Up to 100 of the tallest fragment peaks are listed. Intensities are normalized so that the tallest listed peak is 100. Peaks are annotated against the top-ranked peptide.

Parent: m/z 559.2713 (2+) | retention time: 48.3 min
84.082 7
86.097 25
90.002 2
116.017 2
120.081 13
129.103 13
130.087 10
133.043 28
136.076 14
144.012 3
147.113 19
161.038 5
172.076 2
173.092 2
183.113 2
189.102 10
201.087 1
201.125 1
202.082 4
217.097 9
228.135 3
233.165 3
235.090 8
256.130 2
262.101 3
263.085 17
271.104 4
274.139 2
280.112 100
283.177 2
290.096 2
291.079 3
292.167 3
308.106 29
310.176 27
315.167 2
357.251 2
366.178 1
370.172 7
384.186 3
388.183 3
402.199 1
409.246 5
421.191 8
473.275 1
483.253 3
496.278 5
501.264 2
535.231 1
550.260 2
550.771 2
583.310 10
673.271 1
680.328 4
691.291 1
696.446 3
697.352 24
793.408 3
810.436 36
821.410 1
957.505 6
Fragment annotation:
147.113: y1
310.176: y2
409.246: y3
496.278: y4
583.310: y5
697.352: y6
810.436: y7
957.505: y8
308.106: b2
421.191: b3
535.231: b4
129.103: y1-H2O
130.087: y1-NH3
292.167: y2-H2O
680.328: y6-NH3
793.408: y7-NH3
290.096: b2-H2O
691.291: b6-H2O
133.043: a1
280.112: a2
550.260: prec-H2O++
202.082: internal-NS
228.135: internal-LN
256.130: internal-SSV-H2O
274.139: internal-SSV
315.167: internal-LNS
388.183: internal-NSSV
402.199: internal-LNSS
84.082: imm. K-NH3
86.097: imm. L/I
120.081: imm. F
136.076: imm. Y
Peptide: C(+57.02)FLNSSVYK
Match probability: 99%
Modifications: carbamidomethylation on C1 | Calculated monoisotopic mass: 1116.5274 Da | Mass error: +0.6 ppm | Intensity explained: 80% | Backbone bonds with an ion: 8 of 8 | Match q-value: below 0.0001 | Protein: DUF1852 domain-containing protein (Pden_1354, A1B1R2) | Residues: 156-164 | Taxon: Paracoccus denitrificans | Neutral mass: 1116.528 Da | Order not fixed by the main ion series: none

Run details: Organism: Paracoccus denitrificans PD1222. Sample conditions: strain: PD1222; material: cells; time: mid-exponential phase; extract: SDS lysate, tryptic peptides (SP3). Proteolysis was carried out with trypsin. Spectrometer: Q Exactive.